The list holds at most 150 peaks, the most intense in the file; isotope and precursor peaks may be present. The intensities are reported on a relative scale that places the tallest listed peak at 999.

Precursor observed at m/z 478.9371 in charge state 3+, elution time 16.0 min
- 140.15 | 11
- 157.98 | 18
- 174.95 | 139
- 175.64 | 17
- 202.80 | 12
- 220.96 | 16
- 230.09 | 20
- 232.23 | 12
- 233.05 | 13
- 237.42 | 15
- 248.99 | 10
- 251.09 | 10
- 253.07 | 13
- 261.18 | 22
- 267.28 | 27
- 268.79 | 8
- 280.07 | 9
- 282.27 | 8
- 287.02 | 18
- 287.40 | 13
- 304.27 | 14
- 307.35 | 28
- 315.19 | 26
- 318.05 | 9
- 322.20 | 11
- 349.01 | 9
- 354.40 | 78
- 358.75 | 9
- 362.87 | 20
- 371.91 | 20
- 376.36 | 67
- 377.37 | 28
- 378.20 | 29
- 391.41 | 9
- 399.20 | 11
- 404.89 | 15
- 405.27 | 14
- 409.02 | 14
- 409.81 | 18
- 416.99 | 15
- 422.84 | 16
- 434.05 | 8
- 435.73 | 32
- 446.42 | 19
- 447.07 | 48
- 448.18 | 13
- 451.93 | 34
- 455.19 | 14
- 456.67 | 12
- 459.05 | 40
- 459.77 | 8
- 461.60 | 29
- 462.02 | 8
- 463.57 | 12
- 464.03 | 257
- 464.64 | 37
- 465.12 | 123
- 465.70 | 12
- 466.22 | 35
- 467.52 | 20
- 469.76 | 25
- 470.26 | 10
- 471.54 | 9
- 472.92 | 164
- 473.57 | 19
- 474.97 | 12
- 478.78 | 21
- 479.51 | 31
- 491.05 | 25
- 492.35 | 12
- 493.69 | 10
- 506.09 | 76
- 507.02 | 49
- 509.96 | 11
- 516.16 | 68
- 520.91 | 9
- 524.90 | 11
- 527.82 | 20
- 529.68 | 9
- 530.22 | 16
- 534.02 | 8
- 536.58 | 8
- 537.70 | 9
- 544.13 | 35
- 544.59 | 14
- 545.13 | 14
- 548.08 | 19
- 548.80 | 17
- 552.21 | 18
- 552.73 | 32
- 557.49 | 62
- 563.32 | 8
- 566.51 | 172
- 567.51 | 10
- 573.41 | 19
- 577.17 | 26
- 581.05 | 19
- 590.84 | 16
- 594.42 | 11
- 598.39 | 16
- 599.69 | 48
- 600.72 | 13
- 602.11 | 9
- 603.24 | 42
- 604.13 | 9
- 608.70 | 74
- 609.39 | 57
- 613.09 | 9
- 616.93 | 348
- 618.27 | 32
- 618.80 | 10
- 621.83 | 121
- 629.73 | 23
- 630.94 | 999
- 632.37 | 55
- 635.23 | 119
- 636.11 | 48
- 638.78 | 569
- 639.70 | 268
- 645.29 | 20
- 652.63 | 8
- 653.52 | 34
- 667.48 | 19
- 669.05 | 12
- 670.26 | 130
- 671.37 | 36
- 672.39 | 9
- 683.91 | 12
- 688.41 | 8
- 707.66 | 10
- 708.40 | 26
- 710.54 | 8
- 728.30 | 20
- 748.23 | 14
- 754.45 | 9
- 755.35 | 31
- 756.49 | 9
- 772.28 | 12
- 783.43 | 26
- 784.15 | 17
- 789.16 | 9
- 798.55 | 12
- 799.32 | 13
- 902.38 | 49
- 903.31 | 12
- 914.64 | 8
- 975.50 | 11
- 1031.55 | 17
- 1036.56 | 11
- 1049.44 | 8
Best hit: (tmt)-FRPGIETTER
Conf.: very high, 99%
Molecular formula: C60[13C]4H104N17[15N]O19; Intensity explained: 34%; Bonds covered: 5 of 9; Protein: Glycerol kinase (glpK, P0A6F4); Location: 471-480; Species: Escherichia coli; Observed mass: 1433.789 Da
Fragment assignments: 174.95 -> y1 | 451.93 -> y8++ | 472.92 -> parent-H2O+++ | 506.09 -> y4 | 566.51 -> b8++ | 621.83 -> b9-H2O++ | 630.94 -> b9++ | 635.23 -> y5 | 636.11 -> y5 isotope | 670.26 -> b4-NH3 | 671.37 -> b4-NH3 isotope | 902.38 -> y8 | 903.31 -> y8 isotope

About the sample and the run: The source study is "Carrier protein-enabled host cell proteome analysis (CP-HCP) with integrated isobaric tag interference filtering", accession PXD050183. Sample source (organism): Escherichia coli. Conditions of this sample: strain: DH5-alpha; material: cell lysate digest; medium: LB broth. Cleavage enzyme: trypsin. Instrument: Orbitrap Fusion; fragmentation: CID. Fragments were measured at unit resolution, so match them within 0.5 m/z.